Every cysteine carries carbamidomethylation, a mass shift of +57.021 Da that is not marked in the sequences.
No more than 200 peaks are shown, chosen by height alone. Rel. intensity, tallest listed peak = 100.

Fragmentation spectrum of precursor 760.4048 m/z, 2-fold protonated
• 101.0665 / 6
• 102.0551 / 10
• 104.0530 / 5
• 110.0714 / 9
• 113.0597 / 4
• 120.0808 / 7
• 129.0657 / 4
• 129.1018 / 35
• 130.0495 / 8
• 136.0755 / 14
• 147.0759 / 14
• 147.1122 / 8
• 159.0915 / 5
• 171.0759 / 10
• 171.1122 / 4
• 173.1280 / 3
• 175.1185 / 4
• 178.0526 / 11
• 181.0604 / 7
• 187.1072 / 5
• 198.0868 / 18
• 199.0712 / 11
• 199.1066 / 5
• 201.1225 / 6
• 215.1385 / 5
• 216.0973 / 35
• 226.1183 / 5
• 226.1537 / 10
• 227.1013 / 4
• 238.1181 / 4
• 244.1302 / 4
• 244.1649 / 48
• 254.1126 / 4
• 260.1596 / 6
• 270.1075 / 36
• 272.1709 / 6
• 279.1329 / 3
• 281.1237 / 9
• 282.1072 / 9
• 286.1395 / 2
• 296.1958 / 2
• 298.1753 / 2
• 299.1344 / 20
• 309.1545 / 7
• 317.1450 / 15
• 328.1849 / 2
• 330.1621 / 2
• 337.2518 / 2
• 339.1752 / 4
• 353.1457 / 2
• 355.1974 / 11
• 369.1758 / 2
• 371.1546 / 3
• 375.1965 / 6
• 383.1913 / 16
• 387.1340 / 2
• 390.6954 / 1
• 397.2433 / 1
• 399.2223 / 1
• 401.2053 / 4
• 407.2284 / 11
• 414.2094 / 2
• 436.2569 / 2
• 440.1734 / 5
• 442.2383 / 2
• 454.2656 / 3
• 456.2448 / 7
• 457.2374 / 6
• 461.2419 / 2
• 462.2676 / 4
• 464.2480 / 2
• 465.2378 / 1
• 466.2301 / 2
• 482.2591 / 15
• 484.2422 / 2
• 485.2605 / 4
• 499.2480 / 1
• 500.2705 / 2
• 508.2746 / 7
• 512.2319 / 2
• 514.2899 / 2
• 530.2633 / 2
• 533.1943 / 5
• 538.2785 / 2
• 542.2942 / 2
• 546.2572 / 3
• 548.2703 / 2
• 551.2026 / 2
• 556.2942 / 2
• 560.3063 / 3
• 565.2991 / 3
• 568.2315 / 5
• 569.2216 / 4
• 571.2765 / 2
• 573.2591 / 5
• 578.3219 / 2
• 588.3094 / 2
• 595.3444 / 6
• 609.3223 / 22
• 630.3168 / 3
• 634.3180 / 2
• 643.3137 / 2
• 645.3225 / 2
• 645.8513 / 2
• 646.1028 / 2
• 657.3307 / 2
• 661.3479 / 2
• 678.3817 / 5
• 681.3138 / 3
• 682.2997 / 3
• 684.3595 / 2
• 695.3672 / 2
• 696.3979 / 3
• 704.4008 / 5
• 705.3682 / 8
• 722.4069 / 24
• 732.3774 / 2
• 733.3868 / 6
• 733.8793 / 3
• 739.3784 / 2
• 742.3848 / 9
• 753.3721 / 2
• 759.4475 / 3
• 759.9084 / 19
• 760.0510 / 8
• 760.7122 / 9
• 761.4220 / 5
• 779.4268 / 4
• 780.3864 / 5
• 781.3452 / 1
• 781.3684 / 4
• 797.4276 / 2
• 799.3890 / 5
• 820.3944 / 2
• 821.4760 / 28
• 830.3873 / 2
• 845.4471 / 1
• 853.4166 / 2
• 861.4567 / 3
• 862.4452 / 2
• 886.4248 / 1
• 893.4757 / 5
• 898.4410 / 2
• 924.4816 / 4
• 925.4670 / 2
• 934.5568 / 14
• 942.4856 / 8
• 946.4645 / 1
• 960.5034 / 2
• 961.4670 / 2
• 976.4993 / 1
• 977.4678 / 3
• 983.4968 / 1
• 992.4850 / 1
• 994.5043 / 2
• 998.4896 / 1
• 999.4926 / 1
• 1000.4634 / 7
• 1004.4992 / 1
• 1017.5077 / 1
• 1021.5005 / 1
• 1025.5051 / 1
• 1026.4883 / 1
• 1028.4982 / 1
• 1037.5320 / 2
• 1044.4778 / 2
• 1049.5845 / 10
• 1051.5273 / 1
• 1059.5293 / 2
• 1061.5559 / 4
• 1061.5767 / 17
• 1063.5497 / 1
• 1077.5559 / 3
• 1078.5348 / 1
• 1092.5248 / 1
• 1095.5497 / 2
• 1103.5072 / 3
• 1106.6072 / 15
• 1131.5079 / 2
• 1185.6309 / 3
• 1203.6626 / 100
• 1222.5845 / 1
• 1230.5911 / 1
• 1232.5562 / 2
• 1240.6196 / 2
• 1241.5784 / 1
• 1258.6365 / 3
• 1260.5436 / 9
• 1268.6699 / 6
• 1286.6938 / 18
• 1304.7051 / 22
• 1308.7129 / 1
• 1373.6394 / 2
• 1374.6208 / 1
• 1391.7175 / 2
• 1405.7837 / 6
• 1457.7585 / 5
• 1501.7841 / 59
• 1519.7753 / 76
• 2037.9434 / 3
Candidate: QSTPGDIVITTYPK
Estimated confidence: 99%
Also possible: none
Chemical formula: C68H110N16O23 | Monoisotopic mass: 1518.7930 Da | Matched intensity: 47% | Cleavages seen: 12 of 13 | Species: Mus musculus
Annotation: 147.1122 y1, 244.1649 y2, 407.2284 y3, 508.2746 y4, 609.3223 y5, 722.4069 y6, 821.4760 y7, 934.5568 y8, 1049.5845 y9, 1106.6072 y10, 1203.6626 y11, 1304.7051 y12, 216.0973 b2, 317.1450 b3, 129.1018 y1-H2O, 226.1537 y2-H2O, 704.4008 y6-H2O, 1286.6938 y12-H2O, 198.0868 b2-H2O, 199.0712 b2-NH3, 299.1344 b3-H2O, 568.2315 b6-H2O, 569.2216 b6-NH3, 681.3138 b7-H2O, 682.2997 b7-NH3, 780.3864 b8-H2O, 781.3684 b8-NH3, 893.4757 b9-H2O, 1258.6365 b12-H2O, 171.1122 internal TP-CO, 199.1066 internal TP, 215.1385 internal IT, 270.1075 internal PGD, 286.1395 internal STP, 328.1849 internal DIV, 371.1546 internal TPGD, 383.1913 internal PGDI, 482.2591 internal PGDIV, 595.3444 internal PGDIVI, 136.0755 imm. Y

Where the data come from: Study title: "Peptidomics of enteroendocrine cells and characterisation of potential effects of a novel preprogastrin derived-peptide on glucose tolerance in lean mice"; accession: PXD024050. This one is from Mus musculus. Protease: none. MS used: Q Exactive.